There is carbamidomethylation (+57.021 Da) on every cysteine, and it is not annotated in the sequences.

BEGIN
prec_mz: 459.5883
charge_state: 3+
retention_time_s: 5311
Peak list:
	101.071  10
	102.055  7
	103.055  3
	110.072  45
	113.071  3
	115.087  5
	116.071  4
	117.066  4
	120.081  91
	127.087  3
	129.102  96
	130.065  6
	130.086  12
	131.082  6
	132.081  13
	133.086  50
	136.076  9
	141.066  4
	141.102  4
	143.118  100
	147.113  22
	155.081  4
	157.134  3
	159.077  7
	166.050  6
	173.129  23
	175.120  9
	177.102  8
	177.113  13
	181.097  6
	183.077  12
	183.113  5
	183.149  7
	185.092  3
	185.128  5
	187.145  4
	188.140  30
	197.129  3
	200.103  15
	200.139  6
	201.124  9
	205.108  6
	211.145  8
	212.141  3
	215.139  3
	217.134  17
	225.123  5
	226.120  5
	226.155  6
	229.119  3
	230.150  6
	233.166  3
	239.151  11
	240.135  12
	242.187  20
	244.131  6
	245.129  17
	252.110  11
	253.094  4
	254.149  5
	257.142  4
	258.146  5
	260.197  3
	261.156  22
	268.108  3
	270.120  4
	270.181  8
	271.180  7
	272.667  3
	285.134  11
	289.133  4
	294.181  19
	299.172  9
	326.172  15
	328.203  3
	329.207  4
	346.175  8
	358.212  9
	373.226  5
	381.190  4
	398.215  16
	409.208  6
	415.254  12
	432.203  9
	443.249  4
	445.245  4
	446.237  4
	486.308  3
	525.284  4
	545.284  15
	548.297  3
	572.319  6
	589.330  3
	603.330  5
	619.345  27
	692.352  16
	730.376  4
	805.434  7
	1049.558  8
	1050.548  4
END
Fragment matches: 147.113 [y1], 261.156 [y2], 131.082 [y2++], 398.215 [y3], 545.284 [y4], 692.352 [y5], 805.434 [y6], 1049.558 [y8], 525.284 [y8++], 589.330 [y9++], 200.103 [b2], 572.319 [b5], 129.102 [y1-H2O], 130.086 [y1-NH3], 244.131 [y2-NH3], 381.190 [y3-NH3], 183.077 [b2-NH3], 358.212 [internal PFL], 373.226 [internal KPF], 432.203 [internal FFH], 486.308 [internal KPFL], 101.071 [immonium Q], 110.072 [immonium H], 120.081 [immonium F]
Peptide call: AQKPFLFFHNK
Confidence: 0.99
Not ruled out: -
Molecular formula: C68H97N17O14
Calculated mass: 1375.7401 Da
Backbone bonds with an ion: 8 of 10
From protein: Isoform 2 of Interleukin-36 beta (IL36B, Q9NZH7-2)
Protein positions: 100-110

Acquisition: Sample: Homo sapiens. The sample: material: skin stratum corneum (tape strip); clinical group: actinic keratosis lesion. Proteolysis: trypsin. The mass spectrometer used was Q Exactive, with HCD as the fragmentation method.